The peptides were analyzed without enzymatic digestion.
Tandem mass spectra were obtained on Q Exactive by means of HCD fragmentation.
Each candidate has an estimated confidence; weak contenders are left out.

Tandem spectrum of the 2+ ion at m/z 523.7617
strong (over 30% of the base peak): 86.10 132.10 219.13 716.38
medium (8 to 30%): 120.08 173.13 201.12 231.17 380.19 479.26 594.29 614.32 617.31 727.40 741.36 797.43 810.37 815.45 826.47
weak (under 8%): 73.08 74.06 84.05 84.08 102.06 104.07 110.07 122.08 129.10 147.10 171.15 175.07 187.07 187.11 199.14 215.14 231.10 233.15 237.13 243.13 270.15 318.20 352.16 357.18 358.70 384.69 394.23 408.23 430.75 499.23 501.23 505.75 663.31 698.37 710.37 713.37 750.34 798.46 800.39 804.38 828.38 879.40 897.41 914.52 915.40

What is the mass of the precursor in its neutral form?
1045.509 Da, the result of (m/z minus 1.00728) times 2.

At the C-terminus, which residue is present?
L/I = leucine or isoleucine.

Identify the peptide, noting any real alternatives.
LEHVDFSSL 0.99

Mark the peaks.
86.10 immonium L/I, 132.10 y1, 219.13 y2, 120.08 immonium F, 741.36 b6, 380.19 b3, 594.29 b5, 201.12 y2-H2O, 479.26 b4, 810.37 b7-H2O, 897.41 b8-H2O, 110.07 immonium H, 215.14 a2, 243.13 b2, 175.07 internal SS, 352.16 internal HVD, 102.06 immonium E, 499.23 internal HVDF, 84.05 immonium E-H2O, 237.13 internal HV